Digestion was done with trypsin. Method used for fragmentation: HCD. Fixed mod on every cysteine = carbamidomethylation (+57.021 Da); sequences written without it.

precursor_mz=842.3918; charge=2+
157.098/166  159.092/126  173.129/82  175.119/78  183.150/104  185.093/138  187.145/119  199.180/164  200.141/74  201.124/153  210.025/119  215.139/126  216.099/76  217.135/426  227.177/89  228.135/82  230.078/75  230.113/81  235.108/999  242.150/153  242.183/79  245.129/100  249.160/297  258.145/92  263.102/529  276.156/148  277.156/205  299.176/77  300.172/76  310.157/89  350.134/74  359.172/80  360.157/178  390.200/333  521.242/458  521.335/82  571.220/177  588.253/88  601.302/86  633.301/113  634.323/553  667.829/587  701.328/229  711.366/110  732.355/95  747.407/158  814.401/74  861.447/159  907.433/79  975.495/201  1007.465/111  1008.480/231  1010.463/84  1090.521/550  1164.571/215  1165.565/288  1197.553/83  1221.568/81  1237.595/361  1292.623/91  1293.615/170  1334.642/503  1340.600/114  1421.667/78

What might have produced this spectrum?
{"DFSPFDNNILMNEK": "99%"}

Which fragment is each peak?
y2 +EK (276.16); y3 +N (390.20); y4 +M (521.24); y5 +L (634.32); y6 +I (747.41); y7 +N (861.45); y8 +N (975.50); y9 +D (1090.52); y10 +F (1237.60); y11 +P (1334.64); y11(2+) (667.83); y12 +S (1421.67); b2 +DF (263.10); b3 +S (350.13); y2-18 (258.15); a2 (235.11); internal SP-28 (157.10); internal SP (185.09); internal IL-28 (199.18); internal NI-28 (200.14); internal PF-28 (217.14); internal IL (227.18); internal NI (228.14); internal DN (230.08); internal PF (245.13); internal LMN (359.17); internal PFD (360.16); internal PFDNNI (701.33)

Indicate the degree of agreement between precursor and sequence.
Referenced to the computed m/z of 842.3878, the error is +4.8 ppm.

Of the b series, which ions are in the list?
b2 and b3.

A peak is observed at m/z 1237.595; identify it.
At m/z 1237.595: y10, corresponding to the last 10 residues (FDNNILMNEK), charge 1+.